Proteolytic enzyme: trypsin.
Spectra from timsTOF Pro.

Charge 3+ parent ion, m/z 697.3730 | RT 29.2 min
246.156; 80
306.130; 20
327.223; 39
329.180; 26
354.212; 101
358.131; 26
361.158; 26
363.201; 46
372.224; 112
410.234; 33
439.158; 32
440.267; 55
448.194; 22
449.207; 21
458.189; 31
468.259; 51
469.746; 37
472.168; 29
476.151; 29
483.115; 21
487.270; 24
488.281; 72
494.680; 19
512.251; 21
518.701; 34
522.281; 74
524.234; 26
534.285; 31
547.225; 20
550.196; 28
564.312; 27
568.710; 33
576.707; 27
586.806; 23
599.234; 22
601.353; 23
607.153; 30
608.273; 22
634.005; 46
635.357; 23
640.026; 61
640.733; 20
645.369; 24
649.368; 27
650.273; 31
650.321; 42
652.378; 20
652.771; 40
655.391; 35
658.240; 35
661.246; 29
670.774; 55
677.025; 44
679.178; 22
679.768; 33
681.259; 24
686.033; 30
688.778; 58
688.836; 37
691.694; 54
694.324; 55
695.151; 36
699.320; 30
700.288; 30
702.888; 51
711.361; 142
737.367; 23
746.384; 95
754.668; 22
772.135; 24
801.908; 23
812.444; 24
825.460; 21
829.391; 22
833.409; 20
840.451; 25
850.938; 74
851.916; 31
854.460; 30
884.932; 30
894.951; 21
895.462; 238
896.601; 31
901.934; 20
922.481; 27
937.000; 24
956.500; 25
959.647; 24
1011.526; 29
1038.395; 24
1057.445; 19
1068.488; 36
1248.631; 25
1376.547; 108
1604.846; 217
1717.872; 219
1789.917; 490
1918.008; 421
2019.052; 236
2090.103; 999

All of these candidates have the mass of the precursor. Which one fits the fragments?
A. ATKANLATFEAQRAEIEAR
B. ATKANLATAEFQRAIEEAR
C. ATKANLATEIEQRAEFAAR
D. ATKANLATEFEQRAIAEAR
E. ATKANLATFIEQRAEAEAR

A.

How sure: secure
Ions assigned: [(2090.10, "parent"), (1789.92, "y16"), (1918.01, "y17"), (895.46, "y16++"), (2019.05, "y18"), (1604.85, "y14"), (372.22, "b4"), (354.21, "b4-H2O"), (746.38, "y13++"), (246.16, "y2"), (850.94, "y15-H2O++"), (522.28, "y9++"), (488.28, "y4"), (691.69, "parent-NH3+++"), (468.26, "b5-H2O"), (586.81, "y10++"), (737.37, "y13-H2O++"), (801.91, "b15++"), (652.38, "b7-H2O")]